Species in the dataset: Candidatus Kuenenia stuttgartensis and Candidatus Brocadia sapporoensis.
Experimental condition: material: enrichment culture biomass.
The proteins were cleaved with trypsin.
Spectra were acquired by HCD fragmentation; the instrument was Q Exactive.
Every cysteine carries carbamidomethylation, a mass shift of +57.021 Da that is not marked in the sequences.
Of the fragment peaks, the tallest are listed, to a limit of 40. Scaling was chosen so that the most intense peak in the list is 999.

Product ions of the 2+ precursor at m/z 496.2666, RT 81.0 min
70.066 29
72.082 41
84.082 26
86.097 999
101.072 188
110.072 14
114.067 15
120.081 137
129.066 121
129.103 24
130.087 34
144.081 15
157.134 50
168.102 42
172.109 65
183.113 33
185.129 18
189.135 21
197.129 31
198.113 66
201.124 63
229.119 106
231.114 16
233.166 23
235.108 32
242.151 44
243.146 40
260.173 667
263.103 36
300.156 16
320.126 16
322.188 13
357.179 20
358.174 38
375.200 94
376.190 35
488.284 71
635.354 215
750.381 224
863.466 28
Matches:
1. GALDFLDAR[+14.0157] (0.90)
Modifications: methylation on R9; Theoretical neutral mass: 990.5134 Da; Precursor error: +5.2 ppm; Intensity explained: 88%; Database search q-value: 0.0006; Protein match: Putative PQQ biosynthesis protein C (pqqC, Q1PYI1); Organism: Kuenenia stuttgartiensis; Order not fixed by the main ion series: G1-A2
Assignments: 86.097 immonium L/I, 101.072 a2, 120.081 immonium F, 129.066 b2, 157.134 internal AL-CO, 172.109 y1-NH3, 185.129 internal AL, 189.135 y1, 201.124 internal LD-CO, 229.119 internal LD, 235.108 internal DF-CO, 242.151 b3, 243.146 y2-NH3, 260.173 y2, 263.103 internal DF, 300.156 internal ALD, 357.179 b4, 358.174 y3-NH3, 375.200 y3, 376.190 internal LDF, 488.284 y4, 635.354 y5, 750.381 y6, 863.466 y7